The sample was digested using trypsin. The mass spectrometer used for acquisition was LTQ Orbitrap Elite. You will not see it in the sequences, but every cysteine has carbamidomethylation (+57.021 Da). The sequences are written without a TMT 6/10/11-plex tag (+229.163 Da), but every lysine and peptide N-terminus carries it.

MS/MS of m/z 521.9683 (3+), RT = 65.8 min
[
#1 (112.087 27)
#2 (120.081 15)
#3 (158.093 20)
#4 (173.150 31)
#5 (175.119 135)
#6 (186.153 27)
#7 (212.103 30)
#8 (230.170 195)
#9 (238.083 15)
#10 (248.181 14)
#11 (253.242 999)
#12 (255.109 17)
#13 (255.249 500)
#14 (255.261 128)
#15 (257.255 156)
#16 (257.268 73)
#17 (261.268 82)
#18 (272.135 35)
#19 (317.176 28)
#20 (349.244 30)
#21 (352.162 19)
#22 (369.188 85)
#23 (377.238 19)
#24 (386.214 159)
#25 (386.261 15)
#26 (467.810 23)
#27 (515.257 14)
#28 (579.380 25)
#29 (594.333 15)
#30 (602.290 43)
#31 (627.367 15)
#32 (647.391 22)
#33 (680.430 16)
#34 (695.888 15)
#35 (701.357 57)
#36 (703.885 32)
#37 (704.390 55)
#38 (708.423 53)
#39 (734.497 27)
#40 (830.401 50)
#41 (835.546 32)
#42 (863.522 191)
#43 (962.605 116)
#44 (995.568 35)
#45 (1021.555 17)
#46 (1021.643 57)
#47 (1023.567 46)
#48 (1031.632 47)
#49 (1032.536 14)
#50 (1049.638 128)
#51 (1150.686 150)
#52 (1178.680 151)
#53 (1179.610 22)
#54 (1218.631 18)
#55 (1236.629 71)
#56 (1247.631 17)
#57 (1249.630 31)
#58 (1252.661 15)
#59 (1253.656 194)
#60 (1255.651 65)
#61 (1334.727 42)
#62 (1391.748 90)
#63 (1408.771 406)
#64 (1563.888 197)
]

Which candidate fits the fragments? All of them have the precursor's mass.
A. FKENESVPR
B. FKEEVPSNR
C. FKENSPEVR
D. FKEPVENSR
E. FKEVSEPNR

Option E: FKEVSEPNR. The matched b and y ions number 6 for A, 6 for B, 6 for C, 6 for D and 12 for E.

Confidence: very high
Peak assignments: y1+ at 175.12, y3+ at 386.21, y4+ at 515.26, y5+ at 602.29, y6+ at 701.36, y7+ at 830.40, y8++ at 594.33, b1+ at 377.24, b2+ at 734.50, b4+ at 962.61, b5+ at 1049.64, b6+ at 1178.68, y1-NH3+ at 158.09, y2-NH3+ at 272.14, y3-NH3+ at 369.19, b5-H2O+ at 1031.63, a1+ at 349.24, a3+ at 835.55, a5+ at 1021.64, a6+ at 1150.69, prec+ at 1563.89, immonium R-NH3 at 112.09, immonium F at 120.08, intact tag at 230.17